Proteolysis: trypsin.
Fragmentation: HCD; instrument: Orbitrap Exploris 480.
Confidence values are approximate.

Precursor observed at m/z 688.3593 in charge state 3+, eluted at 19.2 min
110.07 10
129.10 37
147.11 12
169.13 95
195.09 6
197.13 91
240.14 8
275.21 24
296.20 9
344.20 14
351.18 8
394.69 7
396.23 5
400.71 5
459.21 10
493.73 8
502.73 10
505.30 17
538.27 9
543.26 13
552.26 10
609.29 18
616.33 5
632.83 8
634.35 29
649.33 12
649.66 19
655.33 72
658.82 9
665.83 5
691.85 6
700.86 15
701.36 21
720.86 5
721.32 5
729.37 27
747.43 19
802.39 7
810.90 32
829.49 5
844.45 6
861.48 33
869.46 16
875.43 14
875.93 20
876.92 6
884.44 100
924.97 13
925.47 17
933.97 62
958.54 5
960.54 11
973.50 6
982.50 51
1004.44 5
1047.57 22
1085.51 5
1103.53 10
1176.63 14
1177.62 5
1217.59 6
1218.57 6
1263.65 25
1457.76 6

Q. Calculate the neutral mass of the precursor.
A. 2062.056 Da. Working: subtract the proton mass 1.00728 from the m/z, then multiply by 3.

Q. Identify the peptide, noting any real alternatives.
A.
1) VPVFYGHSESVNIETEKK - 0.99

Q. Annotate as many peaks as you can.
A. 110.07 immonium H | 129.10 y1-H2O | 147.11 y1 | 169.13 a2 | 195.09 int. GH | 197.13 b2 | 275.21 y2 | 296.20 b3 | 344.20 int. PVF | 400.71 b7^2+ | 505.30 y4 | 543.26 b10-H2O^2+ | 552.26 b10^2+ | 616.33 y5-H2O | 634.35 y5 | 655.33 y17^3+ | 658.82 b12^2+ | 691.85 y12-H2O^2+ | 700.86 y12^2+ | 720.86 y13-NH3^2+ | 729.37 y13^2+ | 747.43 y6 | 802.39 y14-NH3^2+ | 810.90 y14^2+ | 844.45 y7-NH3 | 861.48 y7 | 875.43 y15-H2O^2+ | 875.93 y15-NH3^2+ | 884.44 y15^2+ | 924.97 y16-H2O^2+ | 925.47 y16-NH3^2+ | 933.97 y16^2+ | 960.54 y8 | 973.50 y17-H2O^2+ | 982.50 y17^2+ | 1047.57 y9 | 1085.51 b10-H2O | 1103.53 b10 | 1176.63 y10 | 1263.65 y11